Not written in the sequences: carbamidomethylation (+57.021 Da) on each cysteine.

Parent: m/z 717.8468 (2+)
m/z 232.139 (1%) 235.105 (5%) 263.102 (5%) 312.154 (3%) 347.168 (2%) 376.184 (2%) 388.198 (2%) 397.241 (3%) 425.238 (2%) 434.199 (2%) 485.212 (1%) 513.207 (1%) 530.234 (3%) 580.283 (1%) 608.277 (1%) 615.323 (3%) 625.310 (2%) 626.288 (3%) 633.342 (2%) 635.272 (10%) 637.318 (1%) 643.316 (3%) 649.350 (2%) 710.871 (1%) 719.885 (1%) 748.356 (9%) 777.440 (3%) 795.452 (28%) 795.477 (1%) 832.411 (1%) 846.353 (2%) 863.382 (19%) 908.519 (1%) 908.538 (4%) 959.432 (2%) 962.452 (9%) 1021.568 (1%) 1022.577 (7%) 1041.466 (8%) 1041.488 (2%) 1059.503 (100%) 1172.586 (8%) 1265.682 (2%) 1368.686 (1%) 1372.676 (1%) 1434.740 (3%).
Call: DFLPVDINSSDGR
ID confidence: confident, 99%
Modifications: none | Chemical formula: C61H95N17O23 | Calculated mass: 1433.6787 Da | Mass error: +0.3 ppm | Backbone bonds with an ion: 9 of 12 | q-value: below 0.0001 | Observed mass: 1433.679 Da | Stretches of unproven order: D1-F2, N8-S9, G12-R13
Assignments: 232.139: y2, 235.105: a2, 263.102: b2, 312.154: int. PVD, 347.168: y3, 376.184: b3, 425.238: int. LPVD, 434.199: y4, 635.272: y6, 748.356: y7, 846.353: y8-17, 863.382: y8, 962.452: y9, 1041.488: y10-18, 1059.503: y10, 1172.586: y11

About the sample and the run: The digestion used trypsin. Data were collected on timsTOF Pro.